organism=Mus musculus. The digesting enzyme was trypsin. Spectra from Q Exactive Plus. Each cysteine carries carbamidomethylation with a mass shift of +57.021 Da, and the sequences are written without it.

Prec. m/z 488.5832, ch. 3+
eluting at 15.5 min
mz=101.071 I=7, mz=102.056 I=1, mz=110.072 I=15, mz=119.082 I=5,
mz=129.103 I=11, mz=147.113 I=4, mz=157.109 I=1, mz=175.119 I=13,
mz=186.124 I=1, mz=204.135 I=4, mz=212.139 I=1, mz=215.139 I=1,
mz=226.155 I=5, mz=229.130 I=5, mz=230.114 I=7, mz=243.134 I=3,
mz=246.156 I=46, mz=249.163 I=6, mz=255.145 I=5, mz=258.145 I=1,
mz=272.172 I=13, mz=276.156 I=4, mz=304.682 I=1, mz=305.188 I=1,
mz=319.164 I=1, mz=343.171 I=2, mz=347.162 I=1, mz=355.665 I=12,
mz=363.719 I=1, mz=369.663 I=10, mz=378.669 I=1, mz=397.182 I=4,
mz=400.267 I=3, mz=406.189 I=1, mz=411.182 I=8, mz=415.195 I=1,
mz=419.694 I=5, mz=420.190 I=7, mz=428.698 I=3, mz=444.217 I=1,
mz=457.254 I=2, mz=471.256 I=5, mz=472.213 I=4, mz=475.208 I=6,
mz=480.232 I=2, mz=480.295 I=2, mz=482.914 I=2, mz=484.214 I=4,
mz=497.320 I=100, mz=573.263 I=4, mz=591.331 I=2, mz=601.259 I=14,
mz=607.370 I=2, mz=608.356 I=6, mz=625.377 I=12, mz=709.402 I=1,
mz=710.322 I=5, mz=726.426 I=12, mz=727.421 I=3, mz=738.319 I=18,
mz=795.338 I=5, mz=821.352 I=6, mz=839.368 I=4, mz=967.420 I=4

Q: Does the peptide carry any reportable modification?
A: No modifications to list.

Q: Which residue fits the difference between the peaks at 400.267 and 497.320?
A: Gap 97.053: proline (P), residue mass 97.053.

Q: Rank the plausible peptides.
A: ADREEHTQPKPR
ID confidence: 0.99

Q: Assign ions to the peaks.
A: y4 at 497.320, b6 at 738.319, imm H at 110.072, b5 at 601.259, y2 at 272.172, y1 at 175.119, y6 at 726.426, y5 at 625.377, b6²⁺ at 369.663, b7-H2O²⁺ at 411.182, internal-TQ at 230.114, imm Q at 101.071, b7²⁺ at 420.190, y5-NH3 at 608.356, b7-H2O at 821.352, b8-H2O²⁺ at 475.208, y4²⁺ at 249.163, y2-NH3 at 255.145, internal-PK at 226.155, a6 at 710.322, a5 at 573.263, b8 at 967.420, internal-REE-H2O at 397.182, b7 at 839.368, b8²⁺ at 484.214, b4 at 472.213, y3 at 400.267, y4-NH3 at 480.295, p-NH3³⁺ at 482.914, b3 at 343.171, y5-NH3²⁺ at 304.682, y1-H2O at 157.109, a4 at 444.217, y6-NH3 at 709.402, y6²⁺ at 363.719, internal-REE at 415.195, imm E at 102.056